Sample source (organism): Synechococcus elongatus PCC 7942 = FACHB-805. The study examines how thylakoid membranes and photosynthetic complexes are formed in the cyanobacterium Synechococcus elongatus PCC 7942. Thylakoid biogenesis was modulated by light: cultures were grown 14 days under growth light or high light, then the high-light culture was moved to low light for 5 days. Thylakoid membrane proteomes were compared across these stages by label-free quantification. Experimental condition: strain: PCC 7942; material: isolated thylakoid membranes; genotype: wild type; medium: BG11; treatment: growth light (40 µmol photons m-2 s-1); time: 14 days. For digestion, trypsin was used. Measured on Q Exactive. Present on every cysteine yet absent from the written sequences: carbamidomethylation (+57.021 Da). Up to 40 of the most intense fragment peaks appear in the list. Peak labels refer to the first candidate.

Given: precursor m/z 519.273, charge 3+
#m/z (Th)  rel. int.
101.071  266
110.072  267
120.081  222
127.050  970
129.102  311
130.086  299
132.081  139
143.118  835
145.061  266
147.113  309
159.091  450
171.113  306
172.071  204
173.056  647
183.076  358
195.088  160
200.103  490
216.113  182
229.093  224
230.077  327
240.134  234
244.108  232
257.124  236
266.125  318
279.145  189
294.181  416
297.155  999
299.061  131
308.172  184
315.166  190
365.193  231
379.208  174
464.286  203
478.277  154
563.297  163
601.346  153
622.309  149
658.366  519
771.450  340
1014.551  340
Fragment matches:
147.11  y1 +K
294.18  y2 +F
464.29  y4 +AV
601.35  y5 +H
658.37  y6 +G
771.45  y7 +L
1014.55  y9 +GW
173.06  b2 +GD
230.08  b3 +G
129.10  y1-H2O
130.09  y1-NH3
563.30  y10-NH3²⁺
145.06  a2
257.12  int AQG
266.13  int GHA
308.17  int LGH
365.19  int GHAV
379.21  int LGHA
101.07  imm. Q
110.07  imm. H
120.08  imm. F
159.09  imm. W
Candidates:
1) GDGIAQGWLGHAVFK, probability 0.99
Modifications: none | Elemental formula: C72H106N20O19 | Calculated monoisotopic mass: 1554.7943 Da | Share of listed intensity explained: 52% | Bonds covered: 9 of 14 | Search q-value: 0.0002 | From protein: Photosystem II CP47 reaction center protein (psbB, P31094) | Residues: 333-347 | Organism: Synechococcus elongatus